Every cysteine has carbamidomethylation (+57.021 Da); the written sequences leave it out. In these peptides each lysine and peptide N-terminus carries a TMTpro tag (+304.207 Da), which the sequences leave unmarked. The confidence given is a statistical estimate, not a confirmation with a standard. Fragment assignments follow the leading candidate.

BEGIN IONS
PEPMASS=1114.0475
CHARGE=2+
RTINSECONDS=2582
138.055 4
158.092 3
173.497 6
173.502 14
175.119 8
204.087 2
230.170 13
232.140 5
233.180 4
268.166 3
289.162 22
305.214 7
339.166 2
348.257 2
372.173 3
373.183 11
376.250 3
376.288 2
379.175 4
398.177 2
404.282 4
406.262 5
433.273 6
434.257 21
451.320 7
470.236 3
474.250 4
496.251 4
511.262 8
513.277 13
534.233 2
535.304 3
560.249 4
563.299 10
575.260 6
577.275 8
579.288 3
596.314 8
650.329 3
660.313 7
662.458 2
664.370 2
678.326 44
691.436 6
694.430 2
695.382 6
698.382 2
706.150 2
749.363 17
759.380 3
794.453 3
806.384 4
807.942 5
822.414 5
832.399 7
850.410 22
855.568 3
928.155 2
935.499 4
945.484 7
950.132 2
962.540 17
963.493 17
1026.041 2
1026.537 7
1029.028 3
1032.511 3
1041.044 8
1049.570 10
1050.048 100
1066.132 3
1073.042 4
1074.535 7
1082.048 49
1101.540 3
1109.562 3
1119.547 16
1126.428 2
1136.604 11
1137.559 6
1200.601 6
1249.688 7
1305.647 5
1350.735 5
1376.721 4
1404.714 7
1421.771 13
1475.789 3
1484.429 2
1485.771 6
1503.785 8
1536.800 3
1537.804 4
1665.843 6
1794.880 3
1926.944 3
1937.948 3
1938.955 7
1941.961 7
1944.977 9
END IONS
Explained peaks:
| m/z | ion |
|---|---|
| 158.09 | y1-NH3 |
| 175.12 | y1 |
| 232.14 | y2 |
| 268.17 | internal PAV |
| 305.21 | whole tag |
| 379.18 | y3 |
| 406.26 | a1 |
| 434.26 | b1 |
| 513.28 | y5-CH4SO |
| 535.30 | a2 |
| 560.25 | y5-NH3 |
| 563.30 | b2 |
| 577.28 | y5 |
| 650.33 | a3 |
| 660.31 | b3-H2O |
| 678.33 | b3 |
| 749.36 | b4 |
| 759.38 | y7-CH4SO |
| 822.41 | a5 |
| 832.40 | b5-H2O |
| 850.41 | b5 |
| 935.50 | a6 |
| 945.48 | b6-H2O |
| 963.49 | b6 |
| 1026.54 | y10-CH4SO |
| 1032.51 | b7-H2O |
| 1082.05 | precursor-CH4SO++ |
| 1109.56 | a8 |
| 1119.55 | b8-H2O |
| 1137.56 | b8 |
| 1200.60 | y12-CH4SO |
| 1305.65 | b10 |
| 1376.72 | a11 |
| 1404.71 | b11 |
| 1475.79 | a12 |
| 1485.77 | b12-H2O |
| 1503.79 | b12 |
Match: EEDATLSSPAVVM[Oxidation]PTM[Oxidation]GR
Confidence: 99%
Alternative assignments: none
PTMs: oxidation on M13 and oxidation on M16
Formula: C86[13C]7H156N22[15N]2O34S2
Precursor error: -1.3 ppm
Backbone bonds with an ion: 14 of 17
Precursor neutral mass: 2226.080 Da
Order not fixed by the main ion series: P9-A10, P14-T15

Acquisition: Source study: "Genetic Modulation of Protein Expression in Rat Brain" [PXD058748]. The biological source of the sample is Rattus norvegicus. Experimental condition: material: whole brain. For digestion, trypsin was used. Measured on Orbitrap Fusion (HCD).